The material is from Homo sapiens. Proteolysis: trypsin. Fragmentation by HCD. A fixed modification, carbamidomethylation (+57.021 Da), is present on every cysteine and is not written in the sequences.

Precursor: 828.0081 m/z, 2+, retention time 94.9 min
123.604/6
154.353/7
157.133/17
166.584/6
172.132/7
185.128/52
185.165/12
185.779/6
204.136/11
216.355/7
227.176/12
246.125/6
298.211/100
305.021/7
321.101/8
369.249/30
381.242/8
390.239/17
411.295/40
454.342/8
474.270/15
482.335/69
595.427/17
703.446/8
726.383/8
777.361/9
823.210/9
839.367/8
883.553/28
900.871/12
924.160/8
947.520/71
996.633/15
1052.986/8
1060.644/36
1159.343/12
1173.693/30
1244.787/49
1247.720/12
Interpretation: AILLAILPM(+15.99)SLLSVGK, probability 0.99
PTMs: oxidation on M9
Calculated mass: 1654.0103 Da
Share of listed intensity explained: 59%
Protein: Dolichyl pyrophosphate Glc1Man9GlcNAc2 alpha-1,3-glucosyltransferase (ALG8, Q9BVK2)
Protein's organism: Homo sapiens
Measured neutral mass: 1654.002 Da
Annotated peaks: 204.14 y2 +GK; 390.24 y4 +SV; 703.45 y7 +SLL; 947.52 y9 +PM(+15.99); 474.27 y9 2+; 1173.69 y11 +IL; 185.13 b2 +AI; 298.21 b3 +L; 411.30 b4 +L; 482.34 b5 +A; 595.43 b6 +I; 157.13 a2; 454.34 a5; 227.18 int(IL)